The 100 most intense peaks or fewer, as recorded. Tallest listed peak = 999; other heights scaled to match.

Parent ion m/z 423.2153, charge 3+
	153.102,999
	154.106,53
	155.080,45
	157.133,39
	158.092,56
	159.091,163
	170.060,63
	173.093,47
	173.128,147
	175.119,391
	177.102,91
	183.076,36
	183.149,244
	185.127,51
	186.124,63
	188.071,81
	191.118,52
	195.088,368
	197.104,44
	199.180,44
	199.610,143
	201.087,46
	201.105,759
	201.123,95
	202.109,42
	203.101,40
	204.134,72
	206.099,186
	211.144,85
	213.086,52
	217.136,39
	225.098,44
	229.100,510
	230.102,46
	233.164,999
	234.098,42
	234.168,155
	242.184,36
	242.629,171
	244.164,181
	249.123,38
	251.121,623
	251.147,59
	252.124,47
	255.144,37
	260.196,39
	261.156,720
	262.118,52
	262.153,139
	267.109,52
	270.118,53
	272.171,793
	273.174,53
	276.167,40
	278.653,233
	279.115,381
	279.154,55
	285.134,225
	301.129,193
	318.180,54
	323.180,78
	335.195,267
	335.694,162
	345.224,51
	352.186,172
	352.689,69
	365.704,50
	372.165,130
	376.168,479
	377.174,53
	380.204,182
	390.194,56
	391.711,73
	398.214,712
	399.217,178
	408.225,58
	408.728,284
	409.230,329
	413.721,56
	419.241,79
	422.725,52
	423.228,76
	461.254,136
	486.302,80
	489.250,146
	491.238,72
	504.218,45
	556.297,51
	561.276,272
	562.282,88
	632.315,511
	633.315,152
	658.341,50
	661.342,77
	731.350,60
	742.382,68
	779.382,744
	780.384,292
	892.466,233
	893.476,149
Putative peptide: PMFIFAYHGGK [99%]
Cleavages seen: 8 of 10; Source protein: Uncharacterized protein (SPO3350, Q5LN62); Stretches of unproven order: P1-M2, G10-K11
Fragment annotation: 186.124 = y2-H2O; 199.610 = y4^2+; 201.105 = a2; 202.109 = a2 isotope; 204.134 = y2; 229.100 = b2; 230.102 = b2 isotope; 261.156 = y3; 372.165 = internal AYH; 376.168 = b3; 377.174 = b3 isotope; 380.204 = y4-H2O; 390.194 = y7^2+; 398.214 = y4; 399.217 = y4 isotope; 408.225 = internal FIF; 461.254 = a4; 489.250 = b4; 561.276 = y5; 562.282 = y5 isotope; 632.315 = y6; 633.315 = y6 isotope; 779.382 = y7; 780.384 = y7 isotope; 892.466 = y8; 893.476 = y8 isotope

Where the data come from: The study's record names Alteromonas macleodii and Ruegeria pomeroyi DSS-3. Recorded for this sample: strain: DSS-3; material: cells; medium: acetate. Proteins were cut into peptides with trypsin. Spectrometer: Orbitrap Fusion.